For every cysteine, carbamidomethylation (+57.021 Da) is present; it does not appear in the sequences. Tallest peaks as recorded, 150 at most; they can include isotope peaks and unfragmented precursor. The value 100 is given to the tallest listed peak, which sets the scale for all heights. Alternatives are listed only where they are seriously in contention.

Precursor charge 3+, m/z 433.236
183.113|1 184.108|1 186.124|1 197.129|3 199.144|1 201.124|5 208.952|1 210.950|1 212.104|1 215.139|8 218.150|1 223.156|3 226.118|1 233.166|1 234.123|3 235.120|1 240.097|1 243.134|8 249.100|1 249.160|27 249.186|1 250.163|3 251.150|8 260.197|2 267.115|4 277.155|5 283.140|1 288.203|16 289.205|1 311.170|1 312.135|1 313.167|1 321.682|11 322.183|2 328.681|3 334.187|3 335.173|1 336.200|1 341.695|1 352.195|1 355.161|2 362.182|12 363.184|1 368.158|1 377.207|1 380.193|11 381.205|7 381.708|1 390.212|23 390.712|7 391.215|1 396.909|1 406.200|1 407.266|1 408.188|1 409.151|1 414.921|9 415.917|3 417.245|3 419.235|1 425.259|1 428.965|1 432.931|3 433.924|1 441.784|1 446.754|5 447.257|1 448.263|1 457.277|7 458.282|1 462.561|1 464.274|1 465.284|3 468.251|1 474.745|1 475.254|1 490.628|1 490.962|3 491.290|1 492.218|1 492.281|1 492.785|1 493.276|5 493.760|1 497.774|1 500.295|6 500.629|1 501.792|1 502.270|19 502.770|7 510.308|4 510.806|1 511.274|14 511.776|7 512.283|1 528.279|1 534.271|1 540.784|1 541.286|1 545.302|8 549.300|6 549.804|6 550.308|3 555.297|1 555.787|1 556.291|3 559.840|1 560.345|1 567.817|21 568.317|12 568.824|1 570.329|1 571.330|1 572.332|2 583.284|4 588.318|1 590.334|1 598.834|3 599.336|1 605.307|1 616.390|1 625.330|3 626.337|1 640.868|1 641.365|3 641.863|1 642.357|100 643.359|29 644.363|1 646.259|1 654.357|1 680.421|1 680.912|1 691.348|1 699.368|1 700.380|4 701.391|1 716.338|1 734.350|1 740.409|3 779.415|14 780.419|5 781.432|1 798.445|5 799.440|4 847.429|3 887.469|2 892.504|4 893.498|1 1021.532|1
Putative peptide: YLQ(deam)IHPQELR (99%)
Modifications: deamidation on Q3 | Molecular formula: C59H92N16O17 | Theoretical neutral mass: 1296.6826 Da | From protein: DNA damage-binding protein 1 (DDB1, Q16531) | Precursor neutral mass: 1296.686 Da | Order not fixed by the main ion series: L9-R10
Peak labels: 288.203 (y2) | 417.245 (y3) | 545.302 (y4) | 642.357 (y5) | 321.682 (y5^2) | 779.415 (y6) | 390.212 (y6^2) | 892.504 (y7) | 446.754 (y7^2) | 511.274 (y8^2) | 567.817 (y9^2) | 277.155 (b2) | 406.200 (b3) | 528.279 (y4-NH3) | 625.330 (y5-NH3) | 313.167 (y5-NH3^2) | 381.205 (y6-H2O^2) | 502.270 (y8-H2O^2) | 249.160 (a2) | 215.139 (LQ(deam)-CO internal) | 223.156 (IH-CO internal) | 226.118 (PQ internal) | 235.120 (HP internal) | 243.134 (LQ(deam) internal) | 251.150 (IH internal) | 355.161 (PQE internal) | 380.193 (Q(deam)IH internal) | 492.218 (HPQE internal) | 493.276 (LQ(deam)IH internal) | 250.163 (a2 iso1) | 289.205 (y2 iso1) | 322.183 (y5^2 iso1) | 381.708 (y6-H2O^2 iso1) | 390.712 (y6^2 iso1) | 391.215 (y6^2 iso2) | 447.257 (y7^2 iso1) | 502.770 (y8-H2O^2 iso1) | 511.776 (y8^2 iso1) | 512.283 (y8^2 iso2) | 568.317 (y9^2 iso1) | 568.824 (y9^2 iso2) | 626.337 (y5-NH3 iso1) | 643.359 (y5 iso1) | 644.363 (y5 iso2) | 780.419 (y6 iso1)

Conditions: The material is from Homo sapiens. The sample: run type: fraction series; material: cell lysate tryptic digest; method: 2D SCX-RP UHPLC-MS/MS, long gradients; fraction: SCX 100 mM salt step. Precursors were fragmented using HCD.